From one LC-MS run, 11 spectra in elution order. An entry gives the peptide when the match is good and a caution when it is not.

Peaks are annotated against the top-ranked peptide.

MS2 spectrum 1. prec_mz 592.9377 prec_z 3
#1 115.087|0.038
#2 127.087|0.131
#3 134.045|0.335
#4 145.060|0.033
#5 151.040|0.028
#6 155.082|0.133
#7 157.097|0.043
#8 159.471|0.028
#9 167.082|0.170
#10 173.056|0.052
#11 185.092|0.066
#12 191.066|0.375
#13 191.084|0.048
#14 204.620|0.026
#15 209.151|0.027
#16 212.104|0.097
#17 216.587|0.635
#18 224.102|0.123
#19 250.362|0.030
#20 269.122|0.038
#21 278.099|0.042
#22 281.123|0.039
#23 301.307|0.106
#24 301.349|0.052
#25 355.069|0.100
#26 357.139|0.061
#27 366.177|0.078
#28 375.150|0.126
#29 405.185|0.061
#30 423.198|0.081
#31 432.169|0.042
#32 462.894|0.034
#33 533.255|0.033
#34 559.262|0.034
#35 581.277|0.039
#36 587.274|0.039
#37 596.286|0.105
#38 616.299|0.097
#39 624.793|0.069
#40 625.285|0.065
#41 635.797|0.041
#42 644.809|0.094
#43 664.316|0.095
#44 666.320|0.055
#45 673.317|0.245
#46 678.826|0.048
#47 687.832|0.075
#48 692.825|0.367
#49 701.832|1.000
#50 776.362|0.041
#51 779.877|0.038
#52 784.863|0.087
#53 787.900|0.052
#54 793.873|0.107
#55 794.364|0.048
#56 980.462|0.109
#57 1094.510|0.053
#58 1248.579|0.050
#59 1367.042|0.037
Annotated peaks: 127.087 -> a2; 134.045 -> y1; 145.060 -> int SG; 155.082 -> b2; 157.097 -> int PS-CO; 167.082 -> int PS-H2O; 173.056 -> y2-H2O; 185.092 -> int PS; 191.066 -> y2; 212.104 -> b3; 269.122 -> int GPGG; 278.099 -> y3; 357.139 -> y4-H2O; 366.177 -> b5; 375.150 -> y4; 405.185 -> b6-H2O; 423.198 -> b6; 432.169 -> y5; 559.262 -> b8-H2O; 616.299 -> b17++; 644.809 -> b18++; 664.316 -> b19-H2O++; 673.317 -> b19++; 692.825 -> b20-H2O++; 701.832 -> b20++; 784.863 -> b22-H2O++; 793.873 -> b22++
Peptide: GPGPGGPGGAGGARGGAGGGPSGD
How sure: 90%
Not ruled out: n/a
Share of listed intensity explained: 64%
Cleavages seen: 11 of 23

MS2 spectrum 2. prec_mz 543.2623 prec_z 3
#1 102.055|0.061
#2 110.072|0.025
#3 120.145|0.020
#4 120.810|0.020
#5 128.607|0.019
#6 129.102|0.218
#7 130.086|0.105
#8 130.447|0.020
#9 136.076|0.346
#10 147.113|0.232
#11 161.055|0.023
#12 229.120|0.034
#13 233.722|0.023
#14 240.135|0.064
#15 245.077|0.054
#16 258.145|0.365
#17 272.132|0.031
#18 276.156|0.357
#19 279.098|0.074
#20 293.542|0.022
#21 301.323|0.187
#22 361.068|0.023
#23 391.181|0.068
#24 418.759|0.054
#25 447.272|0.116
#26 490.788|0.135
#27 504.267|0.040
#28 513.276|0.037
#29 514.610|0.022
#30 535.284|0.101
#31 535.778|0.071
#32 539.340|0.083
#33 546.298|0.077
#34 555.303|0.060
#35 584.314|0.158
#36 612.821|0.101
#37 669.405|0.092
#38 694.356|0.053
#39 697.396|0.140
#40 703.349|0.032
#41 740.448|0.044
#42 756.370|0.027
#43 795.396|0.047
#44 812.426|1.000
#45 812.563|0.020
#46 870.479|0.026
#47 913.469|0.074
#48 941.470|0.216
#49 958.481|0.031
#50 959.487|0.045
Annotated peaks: 102.055 -> immonium E; 110.072 -> immonium H; 129.102 -> y1-H2O; 130.086 -> y1-NH3; 136.076 -> immonium Y; 147.113 -> y1; 418.759 -> y7++; 447.272 -> y8++; 490.788 -> y9++; 539.340 -> y4; 546.298 -> y10-H2O++; 555.303 -> y10++; 612.821 -> y11++; 694.356 -> y12++
Peptide: (pyro)-QEYDESGPSIVHRK
How sure: 99%
Not ruled out: n/a
Share of listed intensity explained: 31%
Cleavages seen: 8 of 13

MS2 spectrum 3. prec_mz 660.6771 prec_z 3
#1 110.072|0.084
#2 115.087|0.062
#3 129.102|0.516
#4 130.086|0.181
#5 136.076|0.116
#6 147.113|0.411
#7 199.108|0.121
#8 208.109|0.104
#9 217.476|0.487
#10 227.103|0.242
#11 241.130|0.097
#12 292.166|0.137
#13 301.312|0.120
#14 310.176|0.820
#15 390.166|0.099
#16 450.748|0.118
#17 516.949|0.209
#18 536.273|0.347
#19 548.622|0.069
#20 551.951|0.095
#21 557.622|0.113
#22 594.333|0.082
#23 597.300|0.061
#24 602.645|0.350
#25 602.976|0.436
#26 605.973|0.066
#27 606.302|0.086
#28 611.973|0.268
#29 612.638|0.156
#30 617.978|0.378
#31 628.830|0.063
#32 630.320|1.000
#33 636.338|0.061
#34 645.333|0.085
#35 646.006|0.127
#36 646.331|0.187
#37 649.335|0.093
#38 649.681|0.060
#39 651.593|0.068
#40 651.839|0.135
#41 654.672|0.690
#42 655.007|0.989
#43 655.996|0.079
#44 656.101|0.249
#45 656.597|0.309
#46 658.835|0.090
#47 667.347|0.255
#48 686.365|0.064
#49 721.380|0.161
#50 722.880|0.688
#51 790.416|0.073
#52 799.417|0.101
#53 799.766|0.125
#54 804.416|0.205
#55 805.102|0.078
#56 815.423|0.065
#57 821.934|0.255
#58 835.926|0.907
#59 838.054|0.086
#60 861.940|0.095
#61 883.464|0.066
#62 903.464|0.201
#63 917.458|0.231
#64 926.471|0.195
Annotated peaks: 129.102 -> y1-H2O; 130.086 -> y1-NH3; 136.076 -> immonium Y; 147.113 -> y1; 199.108 -> int PE-CO; 227.103 -> int PE; 241.130 -> b2-NH3; 292.166 -> y2-H2O; 310.176 -> y2; 390.166 -> int PEY; 450.748 -> b7++; 536.273 -> y4; 630.320 -> b10++; 654.672 -> p-H2O+++; 655.007 -> p-NH3+++; 658.835 -> b11++; 721.380 -> y6; 722.880 -> b12++; 835.926 -> b14++; 861.940 -> y14++; 883.464 -> b7-NH3; 917.458 -> b15++
Peptide: TRIQNMRMIDGKPEYK
How sure: 90%
Not ruled out: n/a
Share of listed intensity explained: 56%
Cleavages seen: 7 of 15

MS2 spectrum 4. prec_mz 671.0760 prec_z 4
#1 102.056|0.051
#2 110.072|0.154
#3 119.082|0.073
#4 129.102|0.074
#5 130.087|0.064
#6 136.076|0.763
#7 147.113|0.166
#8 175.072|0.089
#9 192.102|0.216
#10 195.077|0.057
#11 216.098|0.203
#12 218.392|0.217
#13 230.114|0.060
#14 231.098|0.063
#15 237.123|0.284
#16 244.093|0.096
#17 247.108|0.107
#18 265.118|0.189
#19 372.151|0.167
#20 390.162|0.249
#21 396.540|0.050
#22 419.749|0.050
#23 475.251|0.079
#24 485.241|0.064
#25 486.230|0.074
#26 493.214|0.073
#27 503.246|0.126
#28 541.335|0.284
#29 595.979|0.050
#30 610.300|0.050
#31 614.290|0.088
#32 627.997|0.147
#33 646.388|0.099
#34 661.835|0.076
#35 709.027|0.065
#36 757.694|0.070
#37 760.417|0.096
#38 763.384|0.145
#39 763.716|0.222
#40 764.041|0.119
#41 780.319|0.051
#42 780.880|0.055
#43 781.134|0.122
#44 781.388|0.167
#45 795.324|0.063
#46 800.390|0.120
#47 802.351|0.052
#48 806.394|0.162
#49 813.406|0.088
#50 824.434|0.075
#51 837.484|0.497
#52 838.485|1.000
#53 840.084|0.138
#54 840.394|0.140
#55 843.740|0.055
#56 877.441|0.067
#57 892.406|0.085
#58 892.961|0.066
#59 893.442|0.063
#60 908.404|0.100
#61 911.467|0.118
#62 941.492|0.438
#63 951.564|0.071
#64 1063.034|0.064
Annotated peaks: 102.056 -> immonium E; 110.072 -> immonium H; 129.102 -> y1-H2O; 130.087 -> y1-NH3; 136.076 -> immonium Y; 147.113 -> y1; 237.123 -> a2; 247.108 -> b2-H2O; 265.118 -> b2; 627.997 -> y16+++; 646.388 -> y5; 709.027 -> y18+++; 763.384 -> y19+++; 763.716 -> y19+++ 13C; 806.394 -> y20+++; 824.434 -> y14++; 840.084 -> y21+++; 892.961 -> y15++; 941.492 -> y16++; 1063.034 -> y18++
Peptide: YTEYNEPHESRTNSDIVETLRK
How sure: 90%
Not ruled out: n/a
Share of listed intensity explained: 38%
Cleavages seen: 9 of 21
Likely also present: SSSQIPAQPPVTK, charge 2, m/z 670.36; its peaks: 175.072 -> b2; 390.162 -> b4; 503.246 -> b5; 541.335 -> y5; 837.484 -> y8

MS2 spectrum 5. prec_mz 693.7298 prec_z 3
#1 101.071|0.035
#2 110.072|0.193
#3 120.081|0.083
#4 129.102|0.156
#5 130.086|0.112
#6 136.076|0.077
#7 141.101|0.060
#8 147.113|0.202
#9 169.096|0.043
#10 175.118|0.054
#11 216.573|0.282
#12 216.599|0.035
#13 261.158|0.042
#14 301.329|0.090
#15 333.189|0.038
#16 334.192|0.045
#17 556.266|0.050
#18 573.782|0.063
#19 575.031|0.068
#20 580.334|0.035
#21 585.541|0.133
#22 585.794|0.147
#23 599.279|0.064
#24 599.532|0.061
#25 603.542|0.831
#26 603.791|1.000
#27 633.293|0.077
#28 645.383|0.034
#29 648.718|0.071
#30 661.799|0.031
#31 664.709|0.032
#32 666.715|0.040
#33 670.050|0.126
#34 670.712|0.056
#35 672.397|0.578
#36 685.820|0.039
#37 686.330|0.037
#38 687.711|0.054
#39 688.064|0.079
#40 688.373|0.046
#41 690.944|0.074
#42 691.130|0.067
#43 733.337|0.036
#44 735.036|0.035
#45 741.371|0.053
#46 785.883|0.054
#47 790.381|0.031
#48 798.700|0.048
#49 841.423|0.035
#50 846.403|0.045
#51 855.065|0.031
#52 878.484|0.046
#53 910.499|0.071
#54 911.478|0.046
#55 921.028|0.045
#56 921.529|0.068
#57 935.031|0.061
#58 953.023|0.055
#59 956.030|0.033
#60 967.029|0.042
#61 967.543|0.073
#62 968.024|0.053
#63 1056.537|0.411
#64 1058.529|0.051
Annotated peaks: 101.071 -> immonium Q; 129.102 -> y1-H2O; 130.086 -> y1-NH3; 141.101 -> a2; 147.113 -> y1; 169.096 -> b2; 645.383 -> b12++; 670.050 -> y18+++; 672.397 -> p-CH4SO+++; 687.711 -> p-H2O+++; 688.064 -> p-NH3+++; 910.499 -> b17++; 956.030 -> y17++; 967.029 -> b18++; 1058.529 -> y9-NH3
Peptide: APGIIPRISVREPM(ox)QTGIK
How sure: 60%
Not ruled out: n/a

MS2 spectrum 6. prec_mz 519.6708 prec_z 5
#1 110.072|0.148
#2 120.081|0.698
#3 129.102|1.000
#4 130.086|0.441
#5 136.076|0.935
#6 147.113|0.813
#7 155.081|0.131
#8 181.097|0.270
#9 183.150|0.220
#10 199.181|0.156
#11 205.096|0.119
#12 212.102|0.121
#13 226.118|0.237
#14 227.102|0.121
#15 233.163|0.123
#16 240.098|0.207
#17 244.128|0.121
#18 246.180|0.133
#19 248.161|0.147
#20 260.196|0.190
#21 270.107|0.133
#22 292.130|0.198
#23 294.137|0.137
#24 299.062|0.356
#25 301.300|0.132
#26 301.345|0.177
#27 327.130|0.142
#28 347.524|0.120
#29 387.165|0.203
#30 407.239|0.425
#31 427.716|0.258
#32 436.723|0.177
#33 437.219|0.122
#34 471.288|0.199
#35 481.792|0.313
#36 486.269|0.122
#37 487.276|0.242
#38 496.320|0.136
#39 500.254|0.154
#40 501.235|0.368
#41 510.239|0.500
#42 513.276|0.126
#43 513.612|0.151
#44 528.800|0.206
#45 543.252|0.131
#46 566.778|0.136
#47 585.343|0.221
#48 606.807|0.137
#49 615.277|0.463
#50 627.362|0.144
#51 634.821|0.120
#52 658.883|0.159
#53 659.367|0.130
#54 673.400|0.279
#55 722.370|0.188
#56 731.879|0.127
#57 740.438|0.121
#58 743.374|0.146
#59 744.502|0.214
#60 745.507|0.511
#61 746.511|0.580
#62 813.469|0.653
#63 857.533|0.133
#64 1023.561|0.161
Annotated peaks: 110.072 -> immonium H; 129.102 -> y1-H2O; 130.086 -> y1-NH3; 136.076 -> immonium Y; 147.113 -> y1; 246.180 -> y2; 270.107 -> int PGD; 327.130 -> int PGDG; 427.716 -> b8-H2O++; 436.723 -> b8++; 496.320 -> y4; 501.235 -> b9-H2O++; 510.239 -> b9++; 566.778 -> b10++; 627.362 -> y5; 634.821 -> b12-H2O++; 731.879 -> y14++; 740.438 -> y6; 1023.561 -> y9
Peptide: YGGRHTVTM(ox)IPGDGIGPELMLHVK
How sure: 90%
Not ruled out: n/a
Share of listed intensity explained: 37%
Cleavages seen: 9 of 23

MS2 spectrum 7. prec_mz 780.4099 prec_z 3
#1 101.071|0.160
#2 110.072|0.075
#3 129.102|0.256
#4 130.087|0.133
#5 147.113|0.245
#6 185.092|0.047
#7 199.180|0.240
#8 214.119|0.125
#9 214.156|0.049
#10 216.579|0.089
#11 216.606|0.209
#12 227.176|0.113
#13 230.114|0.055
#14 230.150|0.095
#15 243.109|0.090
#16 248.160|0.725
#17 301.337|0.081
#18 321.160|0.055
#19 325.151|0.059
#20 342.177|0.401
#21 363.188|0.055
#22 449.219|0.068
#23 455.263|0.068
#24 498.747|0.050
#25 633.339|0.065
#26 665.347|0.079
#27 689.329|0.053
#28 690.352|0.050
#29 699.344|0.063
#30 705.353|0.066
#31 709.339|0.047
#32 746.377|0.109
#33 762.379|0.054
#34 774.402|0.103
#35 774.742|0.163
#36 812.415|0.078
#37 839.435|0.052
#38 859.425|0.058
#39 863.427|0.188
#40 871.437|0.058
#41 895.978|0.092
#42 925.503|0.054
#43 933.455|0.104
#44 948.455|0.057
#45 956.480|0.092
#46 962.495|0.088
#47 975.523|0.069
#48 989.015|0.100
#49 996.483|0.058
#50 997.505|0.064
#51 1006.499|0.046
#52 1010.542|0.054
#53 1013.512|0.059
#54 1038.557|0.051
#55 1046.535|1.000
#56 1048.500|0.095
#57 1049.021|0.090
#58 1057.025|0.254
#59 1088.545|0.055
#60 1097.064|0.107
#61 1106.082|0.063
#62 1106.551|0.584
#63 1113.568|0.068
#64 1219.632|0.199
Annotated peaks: 101.071 -> immonium Q; 129.102 -> y1-H2O; 130.087 -> y1-NH3; 147.113 -> y1; 199.180 -> a2; 227.176 -> b2; 230.150 -> y2-H2O; 248.160 -> y2; 363.188 -> y3; 690.352 -> b12++; 774.402 -> p-H2O+++; 774.742 -> p-NH3+++; 839.435 -> b15++; 895.978 -> b16++; 989.015 -> b17++; 997.505 -> y17-H2O++; 1006.499 -> y17++; 1046.535 -> b18++; 1048.500 -> y18-NH3++; 1057.025 -> y18++; 1088.545 -> b19-NH3++; 1097.064 -> b19++; 1113.568 -> y19++
Peptide: ILTTGFSRMSERQVALWDTK
How sure: 90%
Not ruled out: n/a
Share of listed intensity explained: 51%
Cleavages seen: 9 of 19
Likely also present: VNQIGSVTEAIQACK, charge 2, m/z 780.90; its peaks: 214.119 -> b2; 321.160 -> y3; 342.177 -> b3; 449.219 -> y4; 455.263 -> b4; 633.339 -> y6; 762.379 -> y7; 863.427 -> y8; 962.495 -> y9; 1106.551 -> y11; 1219.632 -> y12

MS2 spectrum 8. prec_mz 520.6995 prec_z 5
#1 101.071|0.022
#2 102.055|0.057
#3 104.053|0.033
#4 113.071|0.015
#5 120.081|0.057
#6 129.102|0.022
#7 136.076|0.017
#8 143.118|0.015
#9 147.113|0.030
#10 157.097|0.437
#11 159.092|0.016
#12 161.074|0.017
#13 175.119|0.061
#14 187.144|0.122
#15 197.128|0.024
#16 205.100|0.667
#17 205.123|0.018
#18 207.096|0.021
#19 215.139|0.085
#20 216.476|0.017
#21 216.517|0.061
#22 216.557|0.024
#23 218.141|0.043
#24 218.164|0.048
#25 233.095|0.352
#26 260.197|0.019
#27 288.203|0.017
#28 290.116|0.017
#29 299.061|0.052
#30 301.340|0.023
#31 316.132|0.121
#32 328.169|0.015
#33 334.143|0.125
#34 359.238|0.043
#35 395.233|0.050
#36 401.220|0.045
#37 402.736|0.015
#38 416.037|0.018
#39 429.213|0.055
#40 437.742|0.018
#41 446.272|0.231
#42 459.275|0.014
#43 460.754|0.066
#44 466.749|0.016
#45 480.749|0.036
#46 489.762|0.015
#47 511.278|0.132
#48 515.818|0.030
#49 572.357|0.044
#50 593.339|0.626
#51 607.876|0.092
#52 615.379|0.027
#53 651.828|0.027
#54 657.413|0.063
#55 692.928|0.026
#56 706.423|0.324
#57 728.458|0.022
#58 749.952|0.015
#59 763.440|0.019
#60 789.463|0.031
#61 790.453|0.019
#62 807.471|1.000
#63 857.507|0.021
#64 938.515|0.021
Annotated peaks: 101.071 -> immonium Q; 102.055 -> immonium E; 129.102 -> y1-H2O; 147.113 -> y1; 187.144 -> y3++; 260.197 -> y2; 402.736 -> b7++; 459.275 -> b8++; 515.818 -> b9++; 572.357 -> b10++; 607.876 -> b11++; 615.379 -> y5; 657.413 -> b12++; 692.928 -> b13++; 728.458 -> y6; 749.952 -> b14++; 807.471 -> b15++; 857.507 -> y7
Peptide: GRVTPRHILLAVANDEELNQLLK
How sure: 99%
Not ruled out: n/a
Share of listed intensity explained: 28%
Cleavages seen: 15 of 22
Likely also present: TMTLFSALR, charge 2, m/z 520.28; its peaks: 175.119 -> y1; 233.095 -> b2; 288.203 -> y2; 334.143 -> b3; 359.238 -> y3; 446.272 -> y4; 593.339 -> y5; 706.423 -> y6; 938.515 -> y8

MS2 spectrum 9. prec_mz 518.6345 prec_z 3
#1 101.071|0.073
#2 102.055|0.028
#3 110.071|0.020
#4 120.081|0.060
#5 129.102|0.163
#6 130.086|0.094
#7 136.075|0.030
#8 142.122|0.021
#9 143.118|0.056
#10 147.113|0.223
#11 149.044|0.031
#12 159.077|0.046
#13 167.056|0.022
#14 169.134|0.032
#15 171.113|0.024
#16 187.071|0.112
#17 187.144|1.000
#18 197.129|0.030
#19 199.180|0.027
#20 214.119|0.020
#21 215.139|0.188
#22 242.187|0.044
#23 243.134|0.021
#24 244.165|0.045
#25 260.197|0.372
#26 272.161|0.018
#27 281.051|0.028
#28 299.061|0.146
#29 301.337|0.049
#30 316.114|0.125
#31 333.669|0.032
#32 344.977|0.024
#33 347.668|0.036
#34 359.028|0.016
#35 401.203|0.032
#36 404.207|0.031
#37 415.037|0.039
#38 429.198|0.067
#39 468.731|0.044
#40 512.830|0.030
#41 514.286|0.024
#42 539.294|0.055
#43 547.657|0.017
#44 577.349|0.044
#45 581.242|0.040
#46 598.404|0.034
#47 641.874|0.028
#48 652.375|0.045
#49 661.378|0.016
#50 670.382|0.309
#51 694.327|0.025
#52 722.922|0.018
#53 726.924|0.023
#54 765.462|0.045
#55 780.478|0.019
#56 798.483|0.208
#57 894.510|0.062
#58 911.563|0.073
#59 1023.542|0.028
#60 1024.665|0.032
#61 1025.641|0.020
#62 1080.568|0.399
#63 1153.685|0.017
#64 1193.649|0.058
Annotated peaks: 102.055 -> immonium E; 129.102 -> y1-H2O; 130.086 -> y1-NH3; 143.118 -> int LG-CO; 147.113 -> y1; 159.077 -> int GE-CO; 171.113 -> int LG; 187.071 -> int GE; 187.144 -> a2; 197.129 -> b2-H2O; 215.139 -> b2; 242.187 -> y2-H2O; 243.134 -> int EL; 244.165 -> a3; 260.197 -> y2; 272.161 -> b3; 316.114 -> int GEE; 401.203 -> b4; 429.198 -> int LGEE; 512.830 -> y9++; 539.294 -> int PRGLD; 577.349 -> y10++; 641.874 -> y11++; 652.375 -> int PRGLDI; 661.378 -> y12-H2O++; 670.382 -> y12++; 726.924 -> y13++; 780.478 -> y7-H2O; 798.483 -> y7; 911.563 -> y8; 1153.685 -> y10
Peptide: TLGEELLPRGLDIK
How sure: 99%
Not ruled out: n/a
Share of listed intensity explained: 69%
Cleavages seen: 9 of 13

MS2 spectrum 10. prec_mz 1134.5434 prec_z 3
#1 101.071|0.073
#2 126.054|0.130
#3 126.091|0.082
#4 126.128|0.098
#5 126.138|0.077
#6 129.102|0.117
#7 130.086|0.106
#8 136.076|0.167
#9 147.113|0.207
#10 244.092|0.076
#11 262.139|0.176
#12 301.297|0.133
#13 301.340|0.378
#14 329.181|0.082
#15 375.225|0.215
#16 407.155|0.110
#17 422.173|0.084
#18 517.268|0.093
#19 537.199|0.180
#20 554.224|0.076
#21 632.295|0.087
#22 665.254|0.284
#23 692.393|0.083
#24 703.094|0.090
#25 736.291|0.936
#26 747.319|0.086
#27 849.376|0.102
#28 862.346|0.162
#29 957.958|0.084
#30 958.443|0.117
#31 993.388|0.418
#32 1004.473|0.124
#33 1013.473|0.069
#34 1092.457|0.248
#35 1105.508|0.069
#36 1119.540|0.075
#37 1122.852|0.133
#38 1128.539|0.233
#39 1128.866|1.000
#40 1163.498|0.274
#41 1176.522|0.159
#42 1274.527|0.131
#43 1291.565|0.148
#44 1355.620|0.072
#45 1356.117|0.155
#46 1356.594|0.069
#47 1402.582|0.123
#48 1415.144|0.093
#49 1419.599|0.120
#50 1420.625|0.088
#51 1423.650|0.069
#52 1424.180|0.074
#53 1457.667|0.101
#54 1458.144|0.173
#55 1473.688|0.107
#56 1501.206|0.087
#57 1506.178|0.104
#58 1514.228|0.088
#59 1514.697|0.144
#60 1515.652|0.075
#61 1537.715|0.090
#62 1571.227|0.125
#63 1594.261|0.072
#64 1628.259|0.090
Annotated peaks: 101.071 -> a1; 129.102 -> y1-H2O; 130.086 -> y1-NH3; 136.076 -> immonium Y; 147.113 -> y1; 262.139 -> y2; 329.181 -> b3; 375.225 -> y3; 632.295 -> y11-NH3++; 692.393 -> y6; 957.958 -> y16++; 1004.473 -> b17-NH3++; 1128.539 -> p-H2O+++; 1128.866 -> p-NH3+++; 1355.620 -> b23++; 1356.117 -> b23++ 13C; 1415.144 -> y24-NH3++; 1420.625 -> b24-NH3++; 1423.650 -> y24++; 1457.667 -> b25++; 1514.228 -> b26++; 1628.259 -> b28++
Peptide: QSLQVIESAMERDRYMSPMEAQEFGILDK
How sure: 90%
Not ruled out: n/a
Share of listed intensity explained: 35%
Cleavages seen: 8 of 28

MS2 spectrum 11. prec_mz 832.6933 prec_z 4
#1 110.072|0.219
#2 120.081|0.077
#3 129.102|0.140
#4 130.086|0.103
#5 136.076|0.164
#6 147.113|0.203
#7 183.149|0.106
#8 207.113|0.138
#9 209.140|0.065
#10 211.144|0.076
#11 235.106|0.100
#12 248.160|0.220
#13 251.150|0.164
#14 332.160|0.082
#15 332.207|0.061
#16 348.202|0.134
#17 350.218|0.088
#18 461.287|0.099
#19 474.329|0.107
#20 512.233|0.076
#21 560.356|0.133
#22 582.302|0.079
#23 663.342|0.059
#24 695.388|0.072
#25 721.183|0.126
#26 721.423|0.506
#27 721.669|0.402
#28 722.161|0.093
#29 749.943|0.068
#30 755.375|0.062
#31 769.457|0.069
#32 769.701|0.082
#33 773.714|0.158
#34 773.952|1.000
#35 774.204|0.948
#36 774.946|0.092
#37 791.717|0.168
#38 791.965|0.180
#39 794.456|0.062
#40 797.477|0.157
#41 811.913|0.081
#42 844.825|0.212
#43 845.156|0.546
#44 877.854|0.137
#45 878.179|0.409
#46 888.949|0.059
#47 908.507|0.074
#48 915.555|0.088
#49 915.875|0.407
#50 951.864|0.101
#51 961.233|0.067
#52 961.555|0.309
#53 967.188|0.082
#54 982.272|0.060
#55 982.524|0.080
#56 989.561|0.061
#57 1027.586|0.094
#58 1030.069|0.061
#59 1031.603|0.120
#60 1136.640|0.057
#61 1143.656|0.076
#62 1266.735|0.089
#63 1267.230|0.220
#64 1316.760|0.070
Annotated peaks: 110.072 -> immonium H; 129.102 -> y1-H2O; 130.086 -> y1-NH3; 147.113 -> y1; 755.375 -> b13++; 797.477 -> y7; 811.913 -> b14++; 888.949 -> b16++; 908.507 -> y8-NH3
Peptide: VERIHISDVM(ox)PTDLPGLEDLGVQPTPLELK
How sure: 60%
Not ruled out: n/a

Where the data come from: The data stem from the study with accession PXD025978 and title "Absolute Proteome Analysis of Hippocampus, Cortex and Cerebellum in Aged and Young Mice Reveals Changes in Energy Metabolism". The sample analysed here came from Mus musculus. Sample conditions: strain: C57BL/10J; extract: SDS lysate, MED FASP LysC and trypsin digest. Peptides were produced with trypsin as the protease. Instrument: Q Exactive HF; fragmentation: HCD.